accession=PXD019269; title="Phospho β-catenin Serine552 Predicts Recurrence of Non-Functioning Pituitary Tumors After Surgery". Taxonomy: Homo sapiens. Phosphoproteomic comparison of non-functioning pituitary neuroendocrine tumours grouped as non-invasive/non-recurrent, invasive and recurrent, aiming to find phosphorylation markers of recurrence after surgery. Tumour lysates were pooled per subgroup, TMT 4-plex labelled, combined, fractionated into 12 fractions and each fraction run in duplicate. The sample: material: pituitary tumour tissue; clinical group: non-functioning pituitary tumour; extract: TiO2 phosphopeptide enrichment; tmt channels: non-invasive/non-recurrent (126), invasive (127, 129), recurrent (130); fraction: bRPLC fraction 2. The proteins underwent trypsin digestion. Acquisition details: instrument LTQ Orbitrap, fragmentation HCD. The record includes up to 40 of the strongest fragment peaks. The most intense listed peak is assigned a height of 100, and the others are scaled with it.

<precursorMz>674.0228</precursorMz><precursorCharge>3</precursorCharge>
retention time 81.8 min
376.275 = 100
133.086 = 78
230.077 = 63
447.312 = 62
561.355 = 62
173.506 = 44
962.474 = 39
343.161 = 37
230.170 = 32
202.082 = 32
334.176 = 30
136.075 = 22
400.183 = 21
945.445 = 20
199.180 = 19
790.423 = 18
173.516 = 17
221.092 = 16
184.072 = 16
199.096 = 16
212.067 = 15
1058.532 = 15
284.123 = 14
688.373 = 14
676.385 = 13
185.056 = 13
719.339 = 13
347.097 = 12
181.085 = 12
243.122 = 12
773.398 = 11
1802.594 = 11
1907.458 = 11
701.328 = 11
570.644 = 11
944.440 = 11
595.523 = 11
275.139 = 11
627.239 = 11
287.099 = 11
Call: NDLGVGYLLIGDNDNAK[TMT6plex]
Probability: 99%
Also possible: -
Monoisotopic mass: 2019.0476 Da
Explained intensity: 65%
From protein: Aspartyl/asparaginyl beta-hydroxylase (ASPH, Q12797)
Measured neutral mass: 2019.047 Da
Marked peaks:
376.275 = 100 (y1)
133.086 = 78 (unassigned)
230.077 = 63 (b2)
447.312 = 62 (y2)
561.355 = 62 (y3)
173.506 = 44 (unassigned)
962.474 = 39 (y7)
343.161 = 37 (b3)
230.170 = 32 (tag ion)
202.082 = 32 (a2)
334.176 = 30 (int GYL)
136.075 = 22 (imm. Y)
400.183 = 21 (b4)
945.445 = 20 (y7-NH3)
199.180 = 19 (unassigned)
790.423 = 18 (y5)
173.516 = 17 (unassigned)
221.092 = 16 (int GY)
184.072 = 16 (unassigned)
199.096 = 16 (unassigned)
212.067 = 15 (b2-H2O)
1058.532 = 15 (y8-NH3)
284.123 = 14 (unassigned)
688.373 = 14 (unassigned)
676.385 = 13 (y4)
185.056 = 13 (unassigned)
719.339 = 13 (b7)
347.097 = 12 (unassigned)
181.085 = 12 (unassigned)
243.122 = 12 (unassigned)
773.398 = 11 (y5-NH3)
1802.594 = 11 (unassigned)
1907.458 = 11 (unassigned)
701.328 = 11 (b7-H2O)
570.644 = 11 (unassigned)
944.440 = 11 (unassigned)
595.523 = 11 (unassigned)
275.139 = 11 (unassigned)
627.239 = 11 (unassigned)
287.099 = 11 (int GDN)